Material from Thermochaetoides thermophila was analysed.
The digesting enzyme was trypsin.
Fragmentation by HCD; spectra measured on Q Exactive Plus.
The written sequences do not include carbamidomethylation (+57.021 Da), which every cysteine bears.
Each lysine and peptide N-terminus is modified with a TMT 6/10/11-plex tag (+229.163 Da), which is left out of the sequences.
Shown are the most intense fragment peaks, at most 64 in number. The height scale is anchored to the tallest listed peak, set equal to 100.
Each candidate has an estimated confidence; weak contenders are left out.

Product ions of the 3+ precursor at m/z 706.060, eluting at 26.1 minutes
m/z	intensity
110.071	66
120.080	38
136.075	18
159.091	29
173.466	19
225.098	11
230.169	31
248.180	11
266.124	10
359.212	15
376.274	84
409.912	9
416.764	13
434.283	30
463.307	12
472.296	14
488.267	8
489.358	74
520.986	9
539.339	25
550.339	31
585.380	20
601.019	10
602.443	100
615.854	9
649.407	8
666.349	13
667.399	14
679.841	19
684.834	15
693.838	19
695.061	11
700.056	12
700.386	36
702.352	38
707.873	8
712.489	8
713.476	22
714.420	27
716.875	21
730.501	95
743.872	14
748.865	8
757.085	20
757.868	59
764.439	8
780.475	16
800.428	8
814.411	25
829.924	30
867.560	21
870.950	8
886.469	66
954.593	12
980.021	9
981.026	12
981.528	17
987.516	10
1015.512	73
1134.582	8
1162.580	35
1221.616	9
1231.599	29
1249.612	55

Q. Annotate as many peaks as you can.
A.
376.274 → y1 +K
489.358 → y2 +L
602.443 → y3 +L
730.501 → y4 +Q
867.560 → y5 +H
434.283 → y5(2+)
954.593 → y6 +S
615.854 → y8(2+) +EF
359.212 → b1 +E
472.296 → b2 +I
585.380 → b3 +L
714.420 → b4 +E
886.469 → b6 +GD
1015.512 → b7 +E
1162.580 → b8 +F
1249.612 → b9 +S
693.838 → b10(2+) +H
757.868 → b11(2+) +Q
814.411 → b12(2+) +L
870.950 → b13(2+) +L
712.489 → y4-H2O
713.476 → y4-NH3
1231.599 → b9-H2O
684.834 → b10-H2O(2+)
748.865 → b11-H2O(2+)
987.516 → a7
1134.582 → a8
1221.616 → a9
700.056 → p-H2O(3+)
700.386 → p-NH3(3+)
225.098 → int. SH
266.124 → int. HQ
110.071 → imm H
120.080 → imm F
230.169 → intact tag

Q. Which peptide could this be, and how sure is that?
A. EILEGDEFSHQLLK, probability 99%